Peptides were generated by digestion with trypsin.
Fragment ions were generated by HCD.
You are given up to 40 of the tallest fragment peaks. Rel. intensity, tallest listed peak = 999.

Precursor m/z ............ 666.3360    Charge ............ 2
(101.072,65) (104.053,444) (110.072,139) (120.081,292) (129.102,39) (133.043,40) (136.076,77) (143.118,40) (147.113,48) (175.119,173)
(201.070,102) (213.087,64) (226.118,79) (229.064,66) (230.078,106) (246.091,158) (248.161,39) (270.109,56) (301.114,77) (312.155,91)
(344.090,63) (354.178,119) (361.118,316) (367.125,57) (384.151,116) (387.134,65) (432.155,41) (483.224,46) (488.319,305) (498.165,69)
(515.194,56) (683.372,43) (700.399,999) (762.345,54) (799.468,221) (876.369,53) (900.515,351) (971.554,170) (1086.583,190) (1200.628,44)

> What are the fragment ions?
700.399 (y6), 104.053 (imm M), 900.515 (y8), 361.118 (b3), 488.319 (y4), 799.468 (y7), 1086.583 (y10), 175.119 (y1), 971.554 (y9), 246.091 (b2), 230.078 (int. ND), 312.155 (int. VPD), 301.114 (int. NDA), 229.064 (b2-NH3), 213.087 (int. PD), 344.090 (b3-NH3), 515.194 (b5-H2O), 1200.628 (y11), 683.372 (y6-NH3), 432.155 (b4)

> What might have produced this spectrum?
MNDATVPDVITR
Est. probability: 99%